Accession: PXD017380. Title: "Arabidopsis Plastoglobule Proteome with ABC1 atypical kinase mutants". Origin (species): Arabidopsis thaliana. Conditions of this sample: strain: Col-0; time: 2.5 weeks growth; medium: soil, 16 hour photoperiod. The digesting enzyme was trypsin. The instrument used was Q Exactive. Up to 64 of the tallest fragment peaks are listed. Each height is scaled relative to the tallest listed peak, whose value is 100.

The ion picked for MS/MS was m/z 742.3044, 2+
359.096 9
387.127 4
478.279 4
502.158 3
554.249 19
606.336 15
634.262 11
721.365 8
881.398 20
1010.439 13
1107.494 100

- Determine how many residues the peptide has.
  Residue count: 13.

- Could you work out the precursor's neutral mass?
  It is 1482.594 Da, since (m/z − 1.00728) × 2 gives that value.

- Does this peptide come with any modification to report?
  Modified: yes (carbamidomethylation on C3 and carbamidomethylation on C6).

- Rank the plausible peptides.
    DTC(cam)PEC(cam)DGAGFVR (very high, 99%)

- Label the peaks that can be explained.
  y10 = 1107.494; y8 = 881.398; y10++ = 554.249; y6 = 606.336; y9 = 1010.439; y11++ = 634.262; y7 = 721.365; y4 = 478.279; int. PEC(cam)D = 502.158